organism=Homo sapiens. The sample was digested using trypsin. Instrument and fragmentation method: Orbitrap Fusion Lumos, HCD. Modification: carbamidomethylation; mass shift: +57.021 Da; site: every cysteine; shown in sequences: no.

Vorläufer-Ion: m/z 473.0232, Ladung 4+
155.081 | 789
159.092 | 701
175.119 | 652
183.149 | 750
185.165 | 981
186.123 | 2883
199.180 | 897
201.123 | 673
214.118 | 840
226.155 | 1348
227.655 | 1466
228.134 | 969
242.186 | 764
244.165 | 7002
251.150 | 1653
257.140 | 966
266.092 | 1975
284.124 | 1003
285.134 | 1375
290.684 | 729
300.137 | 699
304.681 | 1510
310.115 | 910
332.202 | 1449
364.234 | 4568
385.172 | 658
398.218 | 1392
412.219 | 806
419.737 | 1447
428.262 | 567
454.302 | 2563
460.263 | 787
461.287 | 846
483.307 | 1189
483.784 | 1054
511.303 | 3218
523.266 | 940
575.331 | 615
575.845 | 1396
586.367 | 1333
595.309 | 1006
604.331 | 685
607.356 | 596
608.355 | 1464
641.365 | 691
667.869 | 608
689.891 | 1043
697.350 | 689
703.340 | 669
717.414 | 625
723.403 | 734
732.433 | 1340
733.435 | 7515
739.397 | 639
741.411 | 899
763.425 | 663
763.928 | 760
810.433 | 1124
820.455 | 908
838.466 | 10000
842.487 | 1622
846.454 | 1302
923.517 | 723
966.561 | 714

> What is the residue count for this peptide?
17 residues in total.

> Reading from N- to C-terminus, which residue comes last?
K (lysine).

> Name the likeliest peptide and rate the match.
1. LLHFPMALKPGETPLPK (prob. 99%)

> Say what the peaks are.
155.081 internal PG
199.180 a2
226.155 y2-18
227.655 y4^2+
242.186 internal LK
244.165 y2
251.150 internal LH
257.140 internal HF-28
284.124 internal PGE
285.134 internal HF
300.137 internal PMA
304.681 b5^2+
364.234 b3
385.172 internal PGET
398.218 internal LHF
412.219 internal KPGE
419.737 y8^2+
454.302 y4
460.263 y13^3+
483.307 a4
483.784 y9^2+
511.303 b4
575.845 y11^2+
595.309 internal PGETPL
608.355 b5
641.365 y12^2+
667.869 b12^2+
689.891 y13^2+
723.403 y7-18
739.397 b6
741.411 y7
763.425 y14^2+
763.928 y14^2+ iso1
810.433 b7
820.455 y8-18
838.466 y8
923.517 b8
966.561 y9

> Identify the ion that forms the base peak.
Identity of m/z 838.466: y8 - the last 8 residues (PGETPLPK), charge 1+.